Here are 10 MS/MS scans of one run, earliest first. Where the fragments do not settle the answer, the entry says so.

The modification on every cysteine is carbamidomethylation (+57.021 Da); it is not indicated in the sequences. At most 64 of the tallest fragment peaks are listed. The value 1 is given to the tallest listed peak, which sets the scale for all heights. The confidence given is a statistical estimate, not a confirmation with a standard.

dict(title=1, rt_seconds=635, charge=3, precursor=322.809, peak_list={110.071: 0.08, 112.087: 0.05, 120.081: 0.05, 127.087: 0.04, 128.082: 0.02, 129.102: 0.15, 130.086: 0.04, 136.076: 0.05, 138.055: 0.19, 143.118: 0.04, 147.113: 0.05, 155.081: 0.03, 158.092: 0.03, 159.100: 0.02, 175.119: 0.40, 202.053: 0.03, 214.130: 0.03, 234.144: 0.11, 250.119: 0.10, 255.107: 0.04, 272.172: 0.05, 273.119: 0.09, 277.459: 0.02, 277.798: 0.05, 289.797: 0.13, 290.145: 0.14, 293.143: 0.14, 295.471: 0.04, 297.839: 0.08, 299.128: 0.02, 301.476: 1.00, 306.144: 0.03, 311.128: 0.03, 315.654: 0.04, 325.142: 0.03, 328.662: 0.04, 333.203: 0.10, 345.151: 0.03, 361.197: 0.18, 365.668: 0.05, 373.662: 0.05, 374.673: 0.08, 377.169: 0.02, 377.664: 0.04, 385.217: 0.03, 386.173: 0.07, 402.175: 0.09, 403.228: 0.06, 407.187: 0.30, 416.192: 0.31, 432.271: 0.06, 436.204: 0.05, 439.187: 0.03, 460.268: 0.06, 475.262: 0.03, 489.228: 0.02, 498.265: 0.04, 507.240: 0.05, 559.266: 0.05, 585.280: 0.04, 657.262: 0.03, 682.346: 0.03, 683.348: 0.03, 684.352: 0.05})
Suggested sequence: unassigned
Observed mass: 965.405 Da

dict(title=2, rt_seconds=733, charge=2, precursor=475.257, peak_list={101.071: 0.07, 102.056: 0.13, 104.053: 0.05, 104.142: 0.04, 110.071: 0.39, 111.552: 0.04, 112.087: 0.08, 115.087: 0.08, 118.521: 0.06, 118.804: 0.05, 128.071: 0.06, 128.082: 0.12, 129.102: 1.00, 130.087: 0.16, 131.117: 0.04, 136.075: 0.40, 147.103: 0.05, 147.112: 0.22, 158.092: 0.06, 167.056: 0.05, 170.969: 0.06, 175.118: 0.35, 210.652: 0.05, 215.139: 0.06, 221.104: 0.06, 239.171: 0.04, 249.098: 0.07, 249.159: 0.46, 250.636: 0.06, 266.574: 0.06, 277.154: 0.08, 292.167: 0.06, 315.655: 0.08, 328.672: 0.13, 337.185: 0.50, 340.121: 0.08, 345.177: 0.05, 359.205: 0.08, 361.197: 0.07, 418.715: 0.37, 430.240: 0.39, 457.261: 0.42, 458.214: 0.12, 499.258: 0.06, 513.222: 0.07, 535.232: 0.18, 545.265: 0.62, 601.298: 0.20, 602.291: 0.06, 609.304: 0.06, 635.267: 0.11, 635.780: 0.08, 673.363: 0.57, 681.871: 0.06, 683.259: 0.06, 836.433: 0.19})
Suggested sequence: IYKDAPSR, probability 0.90
Elemental formula: C42H68N12O13 | Explained intensity: 47% | Protein match: glucose-6-phosphate 1-epimerase (Mp_6g19520, A0AAF6BTU5) | Location: 266-273 | Organism: Marchantia polymorpha | Observed mass: 948.499 Da | Residues the ladder does not order: P6-S7
Matched peaks:
112.09,Imm-R-17
136.08,Imm-Y
158.09,y1-17
175.12,y1
249.16,a2
277.15,b2
292.17,internal YK
328.67,y6-17^2
337.19,y6^2
359.21,y3
418.72,y7^2
430.24,y4
545.27,y5
673.36,y6
836.43,y7

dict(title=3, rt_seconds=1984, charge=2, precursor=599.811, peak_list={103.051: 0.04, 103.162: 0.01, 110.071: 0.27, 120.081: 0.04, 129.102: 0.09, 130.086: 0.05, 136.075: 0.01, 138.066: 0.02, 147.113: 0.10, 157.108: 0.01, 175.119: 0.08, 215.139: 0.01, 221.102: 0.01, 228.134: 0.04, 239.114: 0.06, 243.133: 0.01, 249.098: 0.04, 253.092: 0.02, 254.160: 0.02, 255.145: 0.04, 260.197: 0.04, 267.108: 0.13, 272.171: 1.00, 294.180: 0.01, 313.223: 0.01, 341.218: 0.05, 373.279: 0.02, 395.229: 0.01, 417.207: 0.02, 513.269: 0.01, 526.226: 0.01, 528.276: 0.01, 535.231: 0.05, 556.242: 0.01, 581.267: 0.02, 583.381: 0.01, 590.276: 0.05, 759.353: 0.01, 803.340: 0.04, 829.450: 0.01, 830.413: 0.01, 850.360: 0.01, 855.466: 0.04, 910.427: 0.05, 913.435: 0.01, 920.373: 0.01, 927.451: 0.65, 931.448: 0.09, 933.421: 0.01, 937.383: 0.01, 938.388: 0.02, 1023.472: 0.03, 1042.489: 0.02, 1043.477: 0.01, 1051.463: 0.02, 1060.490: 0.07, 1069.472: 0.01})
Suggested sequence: RLEEGNLDPR, probability 0.40
Observed mass: 1197.607 Da
Matched peaks:
157.11,y1-18
175.12,y1
215.14,internal LE-28
228.13,internal NL
243.13,internal LE
254.16,y2-18
255.15,y2-17
272.17,y2
528.28,b4
910.43,b8-17
927.45,b8

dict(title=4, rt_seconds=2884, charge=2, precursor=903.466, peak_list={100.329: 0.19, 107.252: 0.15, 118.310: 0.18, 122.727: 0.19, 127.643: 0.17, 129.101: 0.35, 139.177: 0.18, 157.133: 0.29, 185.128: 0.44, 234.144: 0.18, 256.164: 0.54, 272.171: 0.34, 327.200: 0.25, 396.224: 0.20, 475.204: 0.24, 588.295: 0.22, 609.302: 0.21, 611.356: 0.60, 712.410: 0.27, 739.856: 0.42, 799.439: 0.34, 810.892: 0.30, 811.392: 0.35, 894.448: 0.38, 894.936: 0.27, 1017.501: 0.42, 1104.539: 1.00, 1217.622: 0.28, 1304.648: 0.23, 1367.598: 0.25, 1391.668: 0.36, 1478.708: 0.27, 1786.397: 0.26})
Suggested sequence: no confident match
Observed mass: 1804.917 Da

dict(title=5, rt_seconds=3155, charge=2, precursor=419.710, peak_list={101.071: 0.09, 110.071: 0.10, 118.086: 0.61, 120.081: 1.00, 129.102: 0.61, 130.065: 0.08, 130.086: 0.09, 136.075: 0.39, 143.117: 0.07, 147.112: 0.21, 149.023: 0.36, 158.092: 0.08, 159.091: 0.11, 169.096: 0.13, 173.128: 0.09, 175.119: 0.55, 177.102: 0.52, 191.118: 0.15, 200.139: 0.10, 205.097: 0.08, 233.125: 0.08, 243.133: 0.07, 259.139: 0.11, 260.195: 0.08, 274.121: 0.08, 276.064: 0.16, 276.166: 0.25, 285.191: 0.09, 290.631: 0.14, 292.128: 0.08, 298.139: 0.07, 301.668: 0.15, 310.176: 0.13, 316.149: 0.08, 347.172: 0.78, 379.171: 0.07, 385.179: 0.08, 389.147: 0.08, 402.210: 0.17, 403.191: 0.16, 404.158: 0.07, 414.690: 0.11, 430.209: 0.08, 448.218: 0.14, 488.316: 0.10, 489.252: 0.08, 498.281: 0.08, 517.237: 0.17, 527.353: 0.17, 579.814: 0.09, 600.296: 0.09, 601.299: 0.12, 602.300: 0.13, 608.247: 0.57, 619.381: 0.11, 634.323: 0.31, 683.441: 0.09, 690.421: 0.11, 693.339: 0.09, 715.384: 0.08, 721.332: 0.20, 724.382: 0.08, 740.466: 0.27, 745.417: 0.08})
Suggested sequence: no peptide assigned
Observed mass: 837.405 Da

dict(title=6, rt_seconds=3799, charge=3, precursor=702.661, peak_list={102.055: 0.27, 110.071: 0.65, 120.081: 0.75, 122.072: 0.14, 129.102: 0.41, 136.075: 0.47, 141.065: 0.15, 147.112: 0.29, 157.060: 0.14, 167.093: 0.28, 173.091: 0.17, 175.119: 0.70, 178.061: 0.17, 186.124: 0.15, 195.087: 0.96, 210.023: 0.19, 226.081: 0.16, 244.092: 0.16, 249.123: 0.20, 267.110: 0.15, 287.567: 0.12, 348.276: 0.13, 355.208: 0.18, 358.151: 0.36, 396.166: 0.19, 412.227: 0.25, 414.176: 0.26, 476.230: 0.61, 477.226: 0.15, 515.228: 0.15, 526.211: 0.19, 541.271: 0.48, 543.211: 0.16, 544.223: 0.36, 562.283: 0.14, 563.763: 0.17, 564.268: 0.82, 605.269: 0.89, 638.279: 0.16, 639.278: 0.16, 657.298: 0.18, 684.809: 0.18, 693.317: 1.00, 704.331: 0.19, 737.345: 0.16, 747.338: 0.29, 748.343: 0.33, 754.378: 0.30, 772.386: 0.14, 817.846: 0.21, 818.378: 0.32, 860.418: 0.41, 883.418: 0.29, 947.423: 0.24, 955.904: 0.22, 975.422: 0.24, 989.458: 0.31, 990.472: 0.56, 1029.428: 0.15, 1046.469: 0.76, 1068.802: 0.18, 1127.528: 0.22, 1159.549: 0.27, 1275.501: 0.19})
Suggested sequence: GGFNNVRDDAIENVEGPM(ox)R, probability 0.99
Elemental formula: C86H136N28O32S | Explained intensity: 43% | Protein match: Rhodanese domain-containing protein (AXG93_4689s1200, A0A176WL94) | Location: 204-222 | Organism: Marchantia polymorpha | Observed mass: 2104.961 Da | Residues the ladder does not order: G1-D8, G16-M18
Matched peaks:
102.06,Imm-E
120.08,Imm-F
175.12,y1
355.21,y3-64
358.15,b4-18
412.23,y4-64
476.23,y4
515.23,b10-17^2
541.27,y5-64
605.27,y5
693.32,b13-17^2
704.33,y6
754.38,y7-64
818.38,y7
860.42,b8
947.42,y8
975.42,b9
1029.43,b10-17
1046.47,b10
1159.55,b11

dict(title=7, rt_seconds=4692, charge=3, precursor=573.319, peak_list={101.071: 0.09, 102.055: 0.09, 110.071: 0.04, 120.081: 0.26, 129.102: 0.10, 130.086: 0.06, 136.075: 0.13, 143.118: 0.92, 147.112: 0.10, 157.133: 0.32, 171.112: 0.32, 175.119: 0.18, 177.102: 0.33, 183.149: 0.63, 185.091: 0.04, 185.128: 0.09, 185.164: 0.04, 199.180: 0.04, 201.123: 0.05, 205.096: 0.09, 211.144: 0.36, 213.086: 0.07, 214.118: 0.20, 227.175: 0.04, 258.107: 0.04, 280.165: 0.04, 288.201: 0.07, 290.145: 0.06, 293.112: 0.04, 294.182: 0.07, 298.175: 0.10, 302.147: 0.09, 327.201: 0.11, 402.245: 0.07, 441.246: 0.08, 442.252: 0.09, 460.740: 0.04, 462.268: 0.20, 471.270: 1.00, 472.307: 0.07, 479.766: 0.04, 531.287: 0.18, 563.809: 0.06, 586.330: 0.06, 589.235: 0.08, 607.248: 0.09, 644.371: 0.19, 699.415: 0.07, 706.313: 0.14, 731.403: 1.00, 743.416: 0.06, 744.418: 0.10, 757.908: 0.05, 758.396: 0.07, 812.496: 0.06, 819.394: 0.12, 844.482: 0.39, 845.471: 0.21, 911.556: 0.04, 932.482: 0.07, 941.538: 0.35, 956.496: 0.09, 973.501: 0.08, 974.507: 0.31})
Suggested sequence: unknown
Observed mass: 1716.935 Da

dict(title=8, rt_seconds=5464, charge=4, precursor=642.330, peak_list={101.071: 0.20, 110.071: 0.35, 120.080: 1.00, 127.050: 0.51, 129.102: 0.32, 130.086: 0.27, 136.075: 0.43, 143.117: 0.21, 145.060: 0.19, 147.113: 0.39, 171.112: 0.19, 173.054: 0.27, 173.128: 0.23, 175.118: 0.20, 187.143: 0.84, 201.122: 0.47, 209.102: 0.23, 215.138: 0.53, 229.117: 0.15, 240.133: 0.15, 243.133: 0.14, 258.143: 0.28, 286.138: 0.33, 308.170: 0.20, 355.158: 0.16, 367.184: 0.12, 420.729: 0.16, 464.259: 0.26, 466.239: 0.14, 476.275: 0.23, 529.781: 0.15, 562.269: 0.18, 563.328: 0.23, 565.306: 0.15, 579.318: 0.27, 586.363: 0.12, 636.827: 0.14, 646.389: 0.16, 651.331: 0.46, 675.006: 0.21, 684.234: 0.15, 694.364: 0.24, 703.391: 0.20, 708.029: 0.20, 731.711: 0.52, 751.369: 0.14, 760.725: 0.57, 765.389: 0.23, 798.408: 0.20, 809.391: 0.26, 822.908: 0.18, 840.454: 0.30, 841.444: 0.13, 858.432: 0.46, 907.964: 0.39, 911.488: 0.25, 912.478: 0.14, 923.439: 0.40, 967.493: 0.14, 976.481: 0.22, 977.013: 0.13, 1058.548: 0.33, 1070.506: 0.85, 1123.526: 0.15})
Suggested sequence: no reliable match
Observed mass: 2565.291 Da

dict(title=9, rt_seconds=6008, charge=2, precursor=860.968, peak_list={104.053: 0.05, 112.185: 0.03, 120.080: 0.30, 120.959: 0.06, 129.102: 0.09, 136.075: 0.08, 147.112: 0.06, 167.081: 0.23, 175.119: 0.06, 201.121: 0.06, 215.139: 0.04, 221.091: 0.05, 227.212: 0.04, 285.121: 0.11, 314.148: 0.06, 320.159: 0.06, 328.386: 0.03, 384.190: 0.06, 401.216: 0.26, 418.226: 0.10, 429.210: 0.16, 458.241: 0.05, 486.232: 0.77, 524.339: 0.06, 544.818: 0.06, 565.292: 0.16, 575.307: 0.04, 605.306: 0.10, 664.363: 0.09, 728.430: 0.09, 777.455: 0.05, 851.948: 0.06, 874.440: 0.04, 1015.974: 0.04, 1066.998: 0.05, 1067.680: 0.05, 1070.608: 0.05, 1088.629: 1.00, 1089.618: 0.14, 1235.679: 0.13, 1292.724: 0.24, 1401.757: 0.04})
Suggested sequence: no reliable match
Observed mass: 1719.921 Da

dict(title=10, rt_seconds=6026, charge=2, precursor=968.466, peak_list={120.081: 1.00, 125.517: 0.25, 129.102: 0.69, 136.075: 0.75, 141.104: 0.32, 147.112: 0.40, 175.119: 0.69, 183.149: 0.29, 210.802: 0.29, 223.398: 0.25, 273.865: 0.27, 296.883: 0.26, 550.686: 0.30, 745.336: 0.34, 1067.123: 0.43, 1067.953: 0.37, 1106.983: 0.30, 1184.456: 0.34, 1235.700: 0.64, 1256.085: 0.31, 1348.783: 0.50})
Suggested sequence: no reliable match
Observed mass: 1934.917 Da

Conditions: Sample from Marchantia polymorpha. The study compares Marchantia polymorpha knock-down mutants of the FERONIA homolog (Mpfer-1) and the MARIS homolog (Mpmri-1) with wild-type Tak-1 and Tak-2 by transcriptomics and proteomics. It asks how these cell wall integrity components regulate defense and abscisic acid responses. enzyme=trypsin. The peptide ions were fragmented by HCD; the mass spectrometer was Q Exactive Plus.